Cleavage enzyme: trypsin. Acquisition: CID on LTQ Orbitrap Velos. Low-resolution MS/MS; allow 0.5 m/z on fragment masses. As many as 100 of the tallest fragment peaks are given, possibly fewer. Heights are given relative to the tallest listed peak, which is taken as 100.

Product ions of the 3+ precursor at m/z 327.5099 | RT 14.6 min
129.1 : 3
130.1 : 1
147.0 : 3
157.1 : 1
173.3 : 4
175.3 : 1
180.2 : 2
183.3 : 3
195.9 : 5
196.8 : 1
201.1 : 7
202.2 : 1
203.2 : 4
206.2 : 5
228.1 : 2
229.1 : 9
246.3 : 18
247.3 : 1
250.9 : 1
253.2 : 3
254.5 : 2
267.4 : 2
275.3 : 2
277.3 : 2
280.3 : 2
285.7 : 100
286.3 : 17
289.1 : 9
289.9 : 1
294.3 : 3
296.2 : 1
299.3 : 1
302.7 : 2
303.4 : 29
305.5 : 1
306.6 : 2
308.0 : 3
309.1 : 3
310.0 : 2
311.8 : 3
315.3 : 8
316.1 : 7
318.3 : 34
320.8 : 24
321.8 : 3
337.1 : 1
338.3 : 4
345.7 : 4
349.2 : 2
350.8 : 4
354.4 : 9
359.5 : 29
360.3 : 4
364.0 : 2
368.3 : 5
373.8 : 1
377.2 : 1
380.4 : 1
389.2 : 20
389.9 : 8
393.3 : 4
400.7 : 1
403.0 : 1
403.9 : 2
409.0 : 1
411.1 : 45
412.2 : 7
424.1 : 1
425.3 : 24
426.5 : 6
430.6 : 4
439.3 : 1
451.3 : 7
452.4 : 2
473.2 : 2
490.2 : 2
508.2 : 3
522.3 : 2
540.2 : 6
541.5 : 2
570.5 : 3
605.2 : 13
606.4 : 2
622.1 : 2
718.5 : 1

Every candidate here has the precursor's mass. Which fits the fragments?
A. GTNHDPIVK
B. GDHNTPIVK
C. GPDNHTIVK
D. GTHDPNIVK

Choice D, GTHDPNIVK. Matched b and y ions per candidate: 11 for A, 11 for B, 8 for C and 15 for D.

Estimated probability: 0.99
Annotated peaks: 285.7 y5^2, 411.1 b4, 359.5 y3 or b7-H2O^2, 246.3 y2, 605.2 b6-NH3, 229.1 y2-NH3 or y4-NH3^2, 412.2 b4 isotope, 206.2 b4^2, 368.3 b7^2, 311.8 b6^2, 570.5 y5, 508.2 b5, 606.4 b6-NH3 isotope